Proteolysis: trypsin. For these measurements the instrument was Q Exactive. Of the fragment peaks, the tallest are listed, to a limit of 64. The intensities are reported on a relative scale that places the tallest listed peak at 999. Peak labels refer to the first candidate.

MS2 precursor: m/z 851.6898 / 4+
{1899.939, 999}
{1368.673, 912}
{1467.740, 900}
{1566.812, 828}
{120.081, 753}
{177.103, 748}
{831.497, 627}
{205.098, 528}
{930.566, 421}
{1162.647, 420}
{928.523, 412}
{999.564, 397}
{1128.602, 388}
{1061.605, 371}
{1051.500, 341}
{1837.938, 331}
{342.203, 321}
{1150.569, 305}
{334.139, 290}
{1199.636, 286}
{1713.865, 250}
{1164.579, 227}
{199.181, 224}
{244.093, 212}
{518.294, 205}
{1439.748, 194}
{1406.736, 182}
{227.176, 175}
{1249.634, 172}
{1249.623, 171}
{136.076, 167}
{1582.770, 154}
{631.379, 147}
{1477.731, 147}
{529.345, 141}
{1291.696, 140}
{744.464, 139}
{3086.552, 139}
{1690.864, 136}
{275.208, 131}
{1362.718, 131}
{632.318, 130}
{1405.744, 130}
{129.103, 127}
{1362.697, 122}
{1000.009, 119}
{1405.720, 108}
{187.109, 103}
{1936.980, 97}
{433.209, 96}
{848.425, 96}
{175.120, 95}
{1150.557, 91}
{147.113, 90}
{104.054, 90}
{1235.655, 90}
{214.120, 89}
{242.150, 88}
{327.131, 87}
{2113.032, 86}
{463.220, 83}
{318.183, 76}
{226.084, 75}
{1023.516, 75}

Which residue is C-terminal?
Lysine [K].

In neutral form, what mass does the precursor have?
3402.730 Da, obtained as 4 × (m/z − 1.00728).

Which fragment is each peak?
{"y1": 147.11, "y2": 275.21, "y4": 518.29, "y5": 631.38, "y6": 744.46, "y7": 831.50, "y8": 930.57, "y9": 1061.61, "y10": 1162.65, "y11": 1291.70, "y12": 1405.74, "y15": 1690.86, "y16": 1837.94, "y28": 3086.55, "b2": 205.10, "b3": 318.18, "b13": 1368.67, "b14": 1467.74, "b15": 1566.81, "b16": 1713.87, "b18": 1899.94, "b19^2": 1000.01, "y1-18": 129.10, "b9-18": 928.52, "a2": 177.10, "a14": 1439.75, "int VS": 187.11, "int LL-28": 199.18, "int VN": 214.12, "int NE-18": 226.08, "int LL": 227.18, "int IGA": 242.15, "int NE": 244.09, "int FAD": 334.14, "int VFAD": 433.21, "immonium M": 104.05, "immonium F": 120.08, "immonium Y": 136.08, "y12 isotope": 1406.74}

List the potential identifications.
GFIGALLHHSGYDVVFADVNETMVSLLNEKK, 0.99

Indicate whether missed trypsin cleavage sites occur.
The enzyme failed to cut after K30, giving a count of 1.